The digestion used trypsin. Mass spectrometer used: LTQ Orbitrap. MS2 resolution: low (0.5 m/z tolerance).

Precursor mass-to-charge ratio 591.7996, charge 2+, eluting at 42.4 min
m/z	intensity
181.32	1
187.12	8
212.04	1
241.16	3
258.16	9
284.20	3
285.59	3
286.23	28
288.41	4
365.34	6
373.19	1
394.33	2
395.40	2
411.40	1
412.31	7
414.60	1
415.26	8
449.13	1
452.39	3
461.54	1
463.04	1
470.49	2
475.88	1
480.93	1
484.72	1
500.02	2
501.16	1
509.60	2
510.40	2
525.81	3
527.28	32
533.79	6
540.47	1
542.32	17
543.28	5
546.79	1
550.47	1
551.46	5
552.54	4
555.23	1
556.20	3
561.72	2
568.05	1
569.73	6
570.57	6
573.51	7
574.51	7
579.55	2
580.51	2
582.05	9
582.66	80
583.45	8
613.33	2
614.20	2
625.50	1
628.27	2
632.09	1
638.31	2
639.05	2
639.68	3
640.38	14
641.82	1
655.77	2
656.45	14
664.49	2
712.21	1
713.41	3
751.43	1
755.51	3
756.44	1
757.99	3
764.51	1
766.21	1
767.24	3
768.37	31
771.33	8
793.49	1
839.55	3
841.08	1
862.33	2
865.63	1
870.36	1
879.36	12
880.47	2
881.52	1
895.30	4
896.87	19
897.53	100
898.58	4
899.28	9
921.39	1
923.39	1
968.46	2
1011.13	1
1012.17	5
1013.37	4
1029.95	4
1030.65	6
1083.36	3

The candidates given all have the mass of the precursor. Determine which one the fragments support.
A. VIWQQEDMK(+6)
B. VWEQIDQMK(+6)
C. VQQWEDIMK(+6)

B. Count of matched b and y ions: 8 for A, 16 for B and 7 for C.

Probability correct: 0.99
Ion assignments:
  258.16 a2+
  284.20 y2+
  286.23 b2+
  412.31 y3+
  415.26 b3+
  527.28 y4+
  542.32 y8++
  543.28 b4+
  582.66 precursor-H2O++
  638.31 b5-H2O+
  640.38 y5+
  656.45 b5+
  768.37 y6+
  771.33 b6+
  897.53 y7+
  898.58 y7+ iso1
  1030.65 b8+